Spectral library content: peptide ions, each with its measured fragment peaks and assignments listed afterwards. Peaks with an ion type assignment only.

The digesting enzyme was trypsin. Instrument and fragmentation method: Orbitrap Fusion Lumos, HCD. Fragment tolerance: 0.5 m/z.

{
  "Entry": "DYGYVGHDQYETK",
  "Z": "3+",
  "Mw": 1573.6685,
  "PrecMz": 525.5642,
  "msms": {"231.1": [6, "y2-NH3"], "248.2": [17, "y2"], "251.1": [100, "a2"], "279.2": [7, "b2"], "336.1": [4, "b3"], "460.8": [17, "y7^2+"], "489.4": [34, "y8^2+"], "523.3": [4, "y4-NH3"], "539.0": [33, "y9^2+"], "620.5": [18, "y10^2+"], "637.4": [13, "b6-H2O"], "640.0": [10, "y11-H2O^2+"], "649.0": [92, "y11^2+"], "668.4": [7, "y5"], "730.5": [9, "y12^2+"], "783.4": [16, "y6"], "784.3": [6, "y6 iso1"], "920.5": [14, "y7"], "921.5": [6, "y7 iso1"], "977.4": [26, "y8"], "978.4": [18, "y8 iso1"], "1076.6": [6, "y9"]}
}
Probability: 99%